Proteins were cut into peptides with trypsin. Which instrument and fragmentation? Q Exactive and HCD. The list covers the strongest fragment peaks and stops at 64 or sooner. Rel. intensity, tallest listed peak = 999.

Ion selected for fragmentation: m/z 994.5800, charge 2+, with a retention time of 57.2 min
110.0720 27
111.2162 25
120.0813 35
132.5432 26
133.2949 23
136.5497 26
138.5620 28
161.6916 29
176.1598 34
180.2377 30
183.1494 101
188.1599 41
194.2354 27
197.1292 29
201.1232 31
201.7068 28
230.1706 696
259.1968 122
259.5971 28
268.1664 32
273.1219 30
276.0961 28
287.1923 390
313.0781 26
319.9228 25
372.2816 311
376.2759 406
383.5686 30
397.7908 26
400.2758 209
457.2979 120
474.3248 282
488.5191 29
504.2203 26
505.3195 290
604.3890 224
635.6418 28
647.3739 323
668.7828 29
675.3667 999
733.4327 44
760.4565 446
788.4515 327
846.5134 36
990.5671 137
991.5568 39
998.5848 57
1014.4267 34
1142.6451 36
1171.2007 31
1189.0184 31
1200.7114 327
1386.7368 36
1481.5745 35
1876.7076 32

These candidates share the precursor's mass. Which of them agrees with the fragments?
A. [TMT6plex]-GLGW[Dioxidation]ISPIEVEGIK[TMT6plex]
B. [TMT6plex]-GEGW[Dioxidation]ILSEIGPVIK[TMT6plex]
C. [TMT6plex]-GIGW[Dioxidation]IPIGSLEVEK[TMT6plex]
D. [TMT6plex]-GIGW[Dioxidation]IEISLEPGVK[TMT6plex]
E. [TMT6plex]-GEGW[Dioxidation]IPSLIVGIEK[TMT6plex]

Candidate C. Matched b and y ions per candidate: 7 for A, 2 for B, 14 for C, 7 for D and 3 for E.

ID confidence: 90%
Ion assignments: 675.3667 = b_4+; 230.1706 = tag ion; 760.4565 = a_5+; 376.2759 = y_1+; 287.1923 = b_1+; 788.4515 = b_5+; 1200.7114 = y_9+; 647.3739 = a_4+; 372.2816 = a_2+; 505.3195 = y_2+; 604.3890 = y_3+; 400.2758 = b_2+; 990.5671 = y_7+; 259.1968 = a_1+; 457.2979 = b_3+; 998.5848 = b_7+; 733.4327 = y_4+; 846.5134 = y_5+; 1142.6451 = b_9+; 268.1664 = internal PIG; 201.1232 = internal SL; 276.0961 = internal GW[Dioxidation]